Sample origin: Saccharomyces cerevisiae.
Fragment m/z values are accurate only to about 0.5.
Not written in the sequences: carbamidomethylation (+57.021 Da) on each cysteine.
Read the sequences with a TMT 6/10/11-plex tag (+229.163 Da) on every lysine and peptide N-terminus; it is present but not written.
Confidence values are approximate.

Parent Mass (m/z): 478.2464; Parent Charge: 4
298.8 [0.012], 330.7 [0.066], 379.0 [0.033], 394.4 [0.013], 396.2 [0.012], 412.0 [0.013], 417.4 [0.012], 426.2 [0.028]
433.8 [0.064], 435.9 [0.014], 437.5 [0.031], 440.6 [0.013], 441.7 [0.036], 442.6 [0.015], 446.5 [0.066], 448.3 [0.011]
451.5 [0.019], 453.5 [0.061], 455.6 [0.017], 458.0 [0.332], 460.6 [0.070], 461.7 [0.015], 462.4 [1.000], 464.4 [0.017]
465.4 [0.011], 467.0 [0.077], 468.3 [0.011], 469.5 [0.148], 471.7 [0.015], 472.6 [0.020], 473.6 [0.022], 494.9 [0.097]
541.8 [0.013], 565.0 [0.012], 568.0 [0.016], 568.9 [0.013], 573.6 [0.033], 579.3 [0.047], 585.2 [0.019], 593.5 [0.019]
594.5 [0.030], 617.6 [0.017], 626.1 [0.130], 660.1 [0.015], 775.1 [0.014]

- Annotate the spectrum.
  b7^2+ (626.1), b5^2+ (494.9), y5^2+ (330.7), y3 (426.2)

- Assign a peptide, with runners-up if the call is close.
  KTVSNM[+15.9949]DSM[+15.9949]NHR
How sure: near certain